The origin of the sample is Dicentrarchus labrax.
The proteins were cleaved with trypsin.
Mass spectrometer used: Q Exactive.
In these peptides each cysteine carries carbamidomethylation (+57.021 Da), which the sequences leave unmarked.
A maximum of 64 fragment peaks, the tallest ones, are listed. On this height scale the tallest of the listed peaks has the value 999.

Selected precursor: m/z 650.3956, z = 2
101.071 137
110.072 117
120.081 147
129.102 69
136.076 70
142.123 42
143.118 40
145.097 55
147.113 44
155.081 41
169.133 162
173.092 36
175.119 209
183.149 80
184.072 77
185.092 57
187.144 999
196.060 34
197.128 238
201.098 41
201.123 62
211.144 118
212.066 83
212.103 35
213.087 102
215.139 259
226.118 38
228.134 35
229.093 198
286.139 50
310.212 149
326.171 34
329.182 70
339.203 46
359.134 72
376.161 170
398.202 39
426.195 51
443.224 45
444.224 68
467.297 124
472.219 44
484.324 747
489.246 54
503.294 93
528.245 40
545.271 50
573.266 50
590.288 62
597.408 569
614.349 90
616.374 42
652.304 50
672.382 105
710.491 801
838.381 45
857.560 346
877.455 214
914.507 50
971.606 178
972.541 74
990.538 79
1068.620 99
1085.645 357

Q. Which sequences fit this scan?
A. TINNFLLPLVR
Match confidence: confident
Also possible: none

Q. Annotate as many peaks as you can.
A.
- 187.144: a2
- 710.491: y6
- 484.324: y4
- 597.408: y5
- 1085.645: y9
- 857.560: y7
- 215.139: b2
- 197.128: b2-H2O
- 175.119: y1
- 229.093: int(NN)
- 971.606: y8
- 376.161: int(NNF)
- 310.212: int(PLV)
- 120.081: immonium F
- 467.297: y4-NH3
- 211.144: int(LP)
- 1068.620: y9-NH3
- 183.149: int(LP-CO)
- 329.182: b3
- 590.288: b5
- 489.246: int(INNF)
- 426.195: b4-NH3
- 573.266: b5-NH3
- 443.224: b4
- 201.098: int(NN-CO)
- 228.134: int(IN)

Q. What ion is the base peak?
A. The peak at m/z 187.144 belongs to a2, i.e. the first 2 residues (TI), charge 1+, minus CO.

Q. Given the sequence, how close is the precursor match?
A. The computed m/z is 650.3928; the error is therefore +4.3 ppm.

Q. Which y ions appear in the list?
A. y1, y4, y5, y6, y7, y8 and y9.

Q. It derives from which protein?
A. Myeloid-specific peroxidase (mpx, A0A8C4GX97), residues 188 to 198.